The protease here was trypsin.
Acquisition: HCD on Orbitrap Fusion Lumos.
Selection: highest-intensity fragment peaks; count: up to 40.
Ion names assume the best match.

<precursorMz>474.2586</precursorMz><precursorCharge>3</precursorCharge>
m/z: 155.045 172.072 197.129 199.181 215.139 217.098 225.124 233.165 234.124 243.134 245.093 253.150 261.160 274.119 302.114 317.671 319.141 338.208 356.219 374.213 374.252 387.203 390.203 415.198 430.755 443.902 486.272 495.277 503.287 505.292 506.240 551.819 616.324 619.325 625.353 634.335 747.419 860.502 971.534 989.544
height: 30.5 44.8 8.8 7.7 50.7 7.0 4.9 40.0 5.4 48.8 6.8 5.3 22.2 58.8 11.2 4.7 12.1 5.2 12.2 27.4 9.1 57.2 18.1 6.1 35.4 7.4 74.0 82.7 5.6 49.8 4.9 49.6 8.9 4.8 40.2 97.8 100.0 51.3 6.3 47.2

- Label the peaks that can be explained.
  374.252: y3+ +RAK
505.292: y4+ +M
253.150: y4++
634.335: y5+ +E
317.671: y5++
747.419: y6+ +L
374.213: y6++
860.502: y7+ +L
430.755: y7++
989.544: y8+ +E
495.277: y8++
551.819: y9++ +L
625.353: y10++ +F
172.072: b2+ +GN
319.141: b3+ +F
616.324: y5-H2O+
971.534: y8-H2O+
486.272: y8-H2O++
155.045: b2-NH3+
302.114: b3-NH3+
415.198: b4-NH3+
215.139: int. LE-CO
225.124: int. LE-H2O
233.165: int. FL-CO
243.134: int. LE
261.160: int. FL
338.208: int. LEL-H2O
356.219: int. LEL
390.203: int. FLE
503.287: int. FLEL

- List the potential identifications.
  GNFLELLEMRAK [very high]

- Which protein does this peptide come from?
  Zinc finger MYM-type protein 1 (ZMYM1, Q5SVZ6, Homo sapiens), residues 584 to 595.

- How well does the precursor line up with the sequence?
  The deviation from the calculated m/z of 474.2588 is -0.3 ppm.

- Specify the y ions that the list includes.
  y3, y4, y5, y6, y7, y8, y9 and y10.